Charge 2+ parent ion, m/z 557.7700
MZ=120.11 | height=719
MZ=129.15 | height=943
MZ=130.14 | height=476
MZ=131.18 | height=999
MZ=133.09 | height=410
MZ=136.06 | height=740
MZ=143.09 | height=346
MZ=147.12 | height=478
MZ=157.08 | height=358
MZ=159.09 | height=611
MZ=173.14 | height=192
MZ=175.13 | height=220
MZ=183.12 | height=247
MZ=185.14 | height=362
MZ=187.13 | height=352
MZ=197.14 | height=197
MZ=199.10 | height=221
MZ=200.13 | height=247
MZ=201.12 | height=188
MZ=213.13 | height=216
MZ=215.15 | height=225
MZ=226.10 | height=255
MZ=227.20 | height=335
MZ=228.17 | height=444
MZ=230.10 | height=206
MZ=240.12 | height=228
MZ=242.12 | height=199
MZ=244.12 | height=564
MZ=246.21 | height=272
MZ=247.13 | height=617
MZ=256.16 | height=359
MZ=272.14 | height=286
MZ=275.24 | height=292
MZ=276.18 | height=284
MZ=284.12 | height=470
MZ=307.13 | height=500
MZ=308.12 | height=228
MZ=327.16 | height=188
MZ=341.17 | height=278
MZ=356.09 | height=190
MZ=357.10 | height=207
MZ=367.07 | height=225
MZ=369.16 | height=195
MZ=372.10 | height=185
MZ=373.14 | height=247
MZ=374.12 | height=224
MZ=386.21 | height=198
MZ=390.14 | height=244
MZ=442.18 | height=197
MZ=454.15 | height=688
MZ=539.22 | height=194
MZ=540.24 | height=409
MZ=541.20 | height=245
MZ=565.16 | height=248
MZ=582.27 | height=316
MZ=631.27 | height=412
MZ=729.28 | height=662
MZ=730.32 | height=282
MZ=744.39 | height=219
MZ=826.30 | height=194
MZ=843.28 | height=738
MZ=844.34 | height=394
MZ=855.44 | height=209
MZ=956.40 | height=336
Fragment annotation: 120.11 (immonium F), 129.15 (y1-H2O), 131.18 (a2), 147.12 (y1), 159.09 (b2), 244.12 (a3), 272.14 (b3), 307.13 (y2), 369.16 (b4-NH3), 386.21 (b4), 454.15 (y3), 565.16 (y4-NH3), 582.27 (y4), 729.28 (y5), 730.32 (y5+i), 826.30 (y6-NH3), 843.28 (y6), 844.34 (y6+i), 956.40 (y7)
Possible sequences:
1. SALNFQFC[Carbamidomethyl]K (prob. 0.99)
Modified residues: carbamidomethylation on C8
Monoisotopic mass: 1113.5277 Da
Precursor mass error: -2.0 ppm
Cleavages seen: 7 of 8
Observed mass: 1113.525 Da
Order taken from the database: S1-A2

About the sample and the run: The material is from Plasmodium berghei anka. The sample: strain: ANKA. Fragment m/z values are accurate only to about 0.5.